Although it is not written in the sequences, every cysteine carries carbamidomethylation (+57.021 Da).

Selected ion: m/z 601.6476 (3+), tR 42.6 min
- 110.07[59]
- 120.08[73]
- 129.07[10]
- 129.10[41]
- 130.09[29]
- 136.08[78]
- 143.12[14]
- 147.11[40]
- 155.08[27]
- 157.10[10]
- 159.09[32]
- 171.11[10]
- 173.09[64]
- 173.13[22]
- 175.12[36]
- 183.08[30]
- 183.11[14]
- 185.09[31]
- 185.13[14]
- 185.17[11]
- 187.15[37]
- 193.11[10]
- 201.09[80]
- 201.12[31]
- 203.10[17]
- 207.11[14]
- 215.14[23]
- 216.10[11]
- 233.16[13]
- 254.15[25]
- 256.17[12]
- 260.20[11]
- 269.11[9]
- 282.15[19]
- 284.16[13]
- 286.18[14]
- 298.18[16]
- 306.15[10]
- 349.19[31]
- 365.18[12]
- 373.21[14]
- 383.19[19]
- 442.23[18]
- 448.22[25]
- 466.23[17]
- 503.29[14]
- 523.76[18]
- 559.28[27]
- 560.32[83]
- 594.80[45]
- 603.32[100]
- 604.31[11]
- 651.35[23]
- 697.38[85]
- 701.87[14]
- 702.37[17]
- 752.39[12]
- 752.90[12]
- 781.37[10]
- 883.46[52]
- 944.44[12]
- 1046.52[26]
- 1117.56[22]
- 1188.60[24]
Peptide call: EAVTTIAAYWHGTQVR (very strong)
Modified residues: none | Molecular formula: C81H123N23O24 | Precursor mass error: +5.5 ppm | Intensity explained: 69% | Bonds covered: 12 of 15 | Species: Homo sapiens | Residues the ladder does not order: E1-A2, T13-V15
Fragment annotation:
- 110.07[59] <imm(H)>
- 120.08[73] <unassigned>
- 129.07[10] <unassigned>
- 129.10[41] <unassigned>
- 130.09[29] <unassigned>
- 136.08[78] <imm(Y)>
- 143.12[14] <internal-AV-CO>
- 147.11[40] <unassigned>
- 155.08[27] <unassigned>
- 157.10[10] <unassigned>
- 159.09[32] <imm(W)>
- 171.11[10] <internal-AV>
- 173.09[64] <a2>
- 173.13[22] <internal-VT-CO>
- 175.12[36] <y1>
- 183.08[30] <b2-H2O>
- 183.11[14] <internal-VT-H2O>
- 185.09[31] <internal-TT-H2O>
- 185.13[14] <internal-IA>
- 185.17[11] <unassigned>
- 187.15[37] <internal-TI-CO>
- 193.11[10] <unassigned>
- 201.09[80] <b2>
- 201.12[31] <internal-VT>
- 203.10[17] <internal-TT>
- 207.11[14] <unassigned>
- 215.14[23] <internal-TI>
- 216.10[11] <unassigned>
- 233.16[13] <unassigned>
- 254.15[25] <unassigned>
- 256.17[12] <internal-IAA>
- 260.20[11] <unassigned>
- 269.11[9] <unassigned>
- 282.15[19] <b3-H2O>
- 284.16[13] <unassigned>
- 286.18[14] <internal-TIA>
- 298.18[16] <unassigned>
- 306.15[10] <internal-AAY>
- 349.19[31] <y6^2>
- 365.18[12] <unassigned>
- 373.21[14] <internal-AVTT>
- 383.19[19] <b4-H2O>
- 442.23[18] <y7^2>
- 448.22[25] <unassigned>
- 466.23[17] <unassigned>
- 503.29[14] <y4>
- 523.76[18] <y8^2>
- 559.28[27] <y9^2>
- 560.32[83] <y5>
- 594.80[45] <y10^2>
- 603.32[100] <unassigned>
- 604.31[11] <unassigned>
- 651.35[23] <y11^2>
- 697.38[85] <y6>
- 701.87[14] <y12^2>
- 702.37[17] <y12^2+i>
- 752.39[12] <y13^2>
- 752.90[12] <y13^2+i>
- 781.37[10] <unassigned>
- 883.46[52] <y7>
- 944.44[12] <unassigned>
- 1046.52[26] <y8>
- 1117.56[22] <y9>
- 1188.60[24] <y10>

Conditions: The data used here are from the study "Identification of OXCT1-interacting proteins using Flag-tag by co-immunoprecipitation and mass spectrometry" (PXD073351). Sample: Homo sapiens. Sample details: strain: Huh7; material: cells; extract: Flag immunoprecipitate, in-gel trypsin digest. Protein cleavage by trypsin. MS2 spectra: HCD, acquired on Q Exactive HF-X.